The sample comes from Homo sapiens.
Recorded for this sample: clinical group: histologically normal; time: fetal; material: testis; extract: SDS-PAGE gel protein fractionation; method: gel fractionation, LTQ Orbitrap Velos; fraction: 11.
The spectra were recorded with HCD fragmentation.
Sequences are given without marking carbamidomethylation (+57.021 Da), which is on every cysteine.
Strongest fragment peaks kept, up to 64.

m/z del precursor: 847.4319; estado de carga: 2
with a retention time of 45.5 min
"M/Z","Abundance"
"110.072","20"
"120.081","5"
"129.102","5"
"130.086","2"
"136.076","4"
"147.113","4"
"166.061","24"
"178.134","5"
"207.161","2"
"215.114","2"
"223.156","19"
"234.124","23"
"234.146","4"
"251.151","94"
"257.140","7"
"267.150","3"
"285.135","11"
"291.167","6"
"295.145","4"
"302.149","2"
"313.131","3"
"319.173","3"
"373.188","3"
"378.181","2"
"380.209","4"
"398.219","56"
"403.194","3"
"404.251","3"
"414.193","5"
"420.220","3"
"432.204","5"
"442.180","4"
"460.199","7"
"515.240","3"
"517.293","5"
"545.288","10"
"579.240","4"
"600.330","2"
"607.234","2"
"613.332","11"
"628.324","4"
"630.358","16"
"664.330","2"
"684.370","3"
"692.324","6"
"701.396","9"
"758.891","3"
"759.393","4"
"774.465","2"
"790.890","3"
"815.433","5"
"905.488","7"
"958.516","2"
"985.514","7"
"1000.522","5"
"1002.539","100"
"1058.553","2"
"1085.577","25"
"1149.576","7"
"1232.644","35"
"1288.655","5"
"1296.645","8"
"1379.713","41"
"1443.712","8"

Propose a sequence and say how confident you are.
LHFFM[Oxidation]PGFAPLTSRG (prob. 99%)

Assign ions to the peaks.
110.07 immonium H, 120.08 immonium F, 215.11 y2-NH3, 223.16 a2, 251.15 b2, 257.14 int. HF-CO, 267.15 int. FF-CO, 285.14 int. HF, 295.15 int. FF, 302.15 y3-NH3, 319.17 y3, 373.19 int. PGFA, 380.21 b3-H2O, 398.22 b3, 403.19 y4-NH3, 420.22 y4, 432.20 int. HFF, 442.18 int. FFM[Oxidation], 517.29 a4, 545.29 b4, 579.24 int. HFFM[Oxidation], 613.33 y6-NH3, 628.32 b5-CH4SO, 630.36 y6, 664.33 a5, 684.37 y7-NH3, 692.32 b5, 701.40 y7, 758.89 y14-CH4SO++, 759.39 y14-CH4SO++ isotope, 790.89 y14++, 815.43 parent-CH4SO++, 905.49 y9, 985.51 y10-NH3, 1002.54 y10, 1085.58 y11-CH4SO, 1149.58 y11, 1232.64 y12-CH4SO, 1296.65 y12, 1379.71 y13-CH4SO, 1443.71 y13